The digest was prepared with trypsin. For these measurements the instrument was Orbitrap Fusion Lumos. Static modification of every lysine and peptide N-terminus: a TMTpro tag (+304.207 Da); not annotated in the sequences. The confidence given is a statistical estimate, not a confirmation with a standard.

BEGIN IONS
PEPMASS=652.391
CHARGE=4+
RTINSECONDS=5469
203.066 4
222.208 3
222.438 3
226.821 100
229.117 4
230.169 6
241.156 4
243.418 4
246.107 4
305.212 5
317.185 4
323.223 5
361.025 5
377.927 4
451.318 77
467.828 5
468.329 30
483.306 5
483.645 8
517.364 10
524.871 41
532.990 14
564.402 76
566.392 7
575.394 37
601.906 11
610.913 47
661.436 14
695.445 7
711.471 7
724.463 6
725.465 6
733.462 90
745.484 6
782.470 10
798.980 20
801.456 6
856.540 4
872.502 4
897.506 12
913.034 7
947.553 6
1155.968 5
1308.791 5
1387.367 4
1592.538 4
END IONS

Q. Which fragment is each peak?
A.
mz,ion
451.318,y1 +K
564.402,y2 +I
695.445,y3 +M
782.470,y4 +S
897.506,y5 +D
468.329,b3²⁺ +KVV
524.871,b4²⁺ +I
575.394,b5²⁺ +T
610.913,b6²⁺ +A
661.436,b7²⁺ +T
725.465,b8²⁺ +Q
798.980,b9²⁺ +M[+15.9949]
913.034,b11²⁺ +LD
566.392,b5-H2O²⁺
601.906,b6-H2O²⁺
947.553,b12-H2O²⁺
203.066,int(DS)
229.117,int(LD)
305.212,whole tag

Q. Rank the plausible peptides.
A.
- KVVITATQM[+15.9949]LDSMIK (99%)

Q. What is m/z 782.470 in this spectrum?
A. The ion y4 gives the peak at m/z 782.470; it corresponds to the last 4 residues (SMIK), charge 1+.

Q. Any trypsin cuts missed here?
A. 1, C-terminal to K1.

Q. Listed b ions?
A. b3, b4, b5, b6, b7, b8, b9 and b11.

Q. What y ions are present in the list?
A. y1, y2, y3, y4 and y5.